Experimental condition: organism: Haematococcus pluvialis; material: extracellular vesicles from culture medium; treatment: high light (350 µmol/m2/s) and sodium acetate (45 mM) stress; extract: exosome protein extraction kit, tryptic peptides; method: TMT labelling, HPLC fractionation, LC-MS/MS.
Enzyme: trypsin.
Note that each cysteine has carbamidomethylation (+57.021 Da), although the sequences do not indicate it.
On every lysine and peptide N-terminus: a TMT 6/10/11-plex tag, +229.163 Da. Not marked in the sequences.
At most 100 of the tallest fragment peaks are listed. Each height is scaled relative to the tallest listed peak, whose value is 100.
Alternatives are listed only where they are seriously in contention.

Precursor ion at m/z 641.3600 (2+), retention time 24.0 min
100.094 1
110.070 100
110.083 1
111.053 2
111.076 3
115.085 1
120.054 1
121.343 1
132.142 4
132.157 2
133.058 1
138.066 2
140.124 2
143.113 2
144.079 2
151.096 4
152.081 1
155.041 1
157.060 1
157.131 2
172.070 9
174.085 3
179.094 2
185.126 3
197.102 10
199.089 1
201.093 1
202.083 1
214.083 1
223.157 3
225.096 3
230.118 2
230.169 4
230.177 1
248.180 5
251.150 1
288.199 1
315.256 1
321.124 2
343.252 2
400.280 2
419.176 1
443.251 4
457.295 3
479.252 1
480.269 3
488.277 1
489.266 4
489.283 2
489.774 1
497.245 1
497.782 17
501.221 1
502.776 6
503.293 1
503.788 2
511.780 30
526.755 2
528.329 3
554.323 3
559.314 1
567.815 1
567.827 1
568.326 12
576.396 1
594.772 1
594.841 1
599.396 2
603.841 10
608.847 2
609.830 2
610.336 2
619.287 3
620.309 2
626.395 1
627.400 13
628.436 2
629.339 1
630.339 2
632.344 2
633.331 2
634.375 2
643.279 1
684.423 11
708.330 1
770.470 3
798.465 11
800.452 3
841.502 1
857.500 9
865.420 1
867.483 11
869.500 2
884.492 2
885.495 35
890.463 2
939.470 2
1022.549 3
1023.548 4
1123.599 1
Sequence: LGGAVGNSHIAG
Chance of being right: 0.99
Modifications: only the fixed ones | Explained intensity: 68% | Backbone bonds with an ion: 11 of 11 | Peptide ends: one end was not made by the enzyme
Peaks accounted for: [(110.070, "H immonium"), (885.495, "b8"), (511.780, "b9++"), (627.400, "b5"), (568.326, "b10++"), (867.483, "b8-H2O"), (798.465, "b7"), (684.423, "b6"), (603.841, "b11++"), (197.102, "internal SH-CO"), (857.500, "a8"), (172.070, "internal GN"), (502.776, "b9-H2O++"), (230.169, "intact tag"), (225.096, "internal SH"), (1022.549, "b9"), (185.126, "internal IA"), (174.085, "internal NS-CO"), (528.329, "b4"), (770.470, "a7"), (457.295, "b3"), (939.470, "y11"), (632.344, "prec-H2O++"), (343.252, "b1"), (400.280, "b2"), (202.083, "internal NS"), (315.256, "a1"), (594.841, "b11-H2O++"), (559.314, "b10-H2O++"), (251.150, "internal HI"), (865.420, "y10-NH3")]